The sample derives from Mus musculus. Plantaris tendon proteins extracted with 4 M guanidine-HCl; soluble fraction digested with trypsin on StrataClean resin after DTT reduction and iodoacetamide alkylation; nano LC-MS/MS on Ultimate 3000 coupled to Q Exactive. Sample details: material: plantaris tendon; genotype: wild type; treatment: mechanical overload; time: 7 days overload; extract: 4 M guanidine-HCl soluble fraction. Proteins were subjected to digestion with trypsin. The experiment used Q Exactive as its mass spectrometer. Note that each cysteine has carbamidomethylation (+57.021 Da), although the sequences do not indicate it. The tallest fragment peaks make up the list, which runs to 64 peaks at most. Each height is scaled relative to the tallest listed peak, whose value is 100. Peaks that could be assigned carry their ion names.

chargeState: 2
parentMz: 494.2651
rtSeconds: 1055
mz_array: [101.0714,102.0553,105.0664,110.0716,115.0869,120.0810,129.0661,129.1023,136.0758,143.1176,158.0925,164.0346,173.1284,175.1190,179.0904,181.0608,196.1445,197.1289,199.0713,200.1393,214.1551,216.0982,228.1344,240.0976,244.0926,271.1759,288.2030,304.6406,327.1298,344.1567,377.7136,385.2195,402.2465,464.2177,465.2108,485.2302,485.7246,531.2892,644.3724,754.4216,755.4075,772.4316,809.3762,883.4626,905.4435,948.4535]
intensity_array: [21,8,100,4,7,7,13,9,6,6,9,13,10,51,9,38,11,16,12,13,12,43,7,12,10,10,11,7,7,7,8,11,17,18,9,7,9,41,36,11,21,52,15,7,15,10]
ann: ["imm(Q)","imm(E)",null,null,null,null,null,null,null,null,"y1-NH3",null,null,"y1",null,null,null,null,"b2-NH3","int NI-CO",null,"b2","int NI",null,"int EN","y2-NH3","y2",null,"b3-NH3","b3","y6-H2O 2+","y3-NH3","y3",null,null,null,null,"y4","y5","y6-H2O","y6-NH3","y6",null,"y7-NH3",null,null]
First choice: SQQIENIR [confident, 99%]
Modified residues: none
Monoisotopic mass: 986.5145 Da
Precursor error: +1.2 ppm
Species: Mus musculus
Neutral mass: 986.516 Da
Peptide ends: one end was not made by the enzyme